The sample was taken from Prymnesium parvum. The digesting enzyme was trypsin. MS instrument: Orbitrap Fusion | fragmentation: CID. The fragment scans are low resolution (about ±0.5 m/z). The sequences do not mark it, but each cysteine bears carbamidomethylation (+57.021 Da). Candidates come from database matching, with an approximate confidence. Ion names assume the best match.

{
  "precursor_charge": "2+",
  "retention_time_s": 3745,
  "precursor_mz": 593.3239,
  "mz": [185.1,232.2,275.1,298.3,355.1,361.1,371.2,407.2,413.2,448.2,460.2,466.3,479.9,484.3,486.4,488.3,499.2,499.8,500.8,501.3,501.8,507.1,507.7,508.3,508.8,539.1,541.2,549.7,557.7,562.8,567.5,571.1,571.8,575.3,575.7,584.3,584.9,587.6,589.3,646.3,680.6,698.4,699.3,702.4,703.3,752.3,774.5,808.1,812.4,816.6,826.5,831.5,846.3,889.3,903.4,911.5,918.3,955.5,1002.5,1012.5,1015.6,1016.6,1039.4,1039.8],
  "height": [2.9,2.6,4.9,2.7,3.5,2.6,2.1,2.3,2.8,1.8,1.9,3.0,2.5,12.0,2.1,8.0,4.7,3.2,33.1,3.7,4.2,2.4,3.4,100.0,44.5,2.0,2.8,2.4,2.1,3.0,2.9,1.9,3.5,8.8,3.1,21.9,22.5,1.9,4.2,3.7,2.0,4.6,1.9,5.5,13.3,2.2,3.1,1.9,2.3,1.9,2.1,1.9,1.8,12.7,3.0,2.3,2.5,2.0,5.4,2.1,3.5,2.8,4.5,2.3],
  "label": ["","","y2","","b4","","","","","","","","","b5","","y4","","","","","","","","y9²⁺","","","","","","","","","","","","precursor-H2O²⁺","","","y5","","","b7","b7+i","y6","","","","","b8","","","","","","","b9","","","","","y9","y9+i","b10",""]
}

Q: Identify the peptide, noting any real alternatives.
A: GLPSELTNVQK - 99%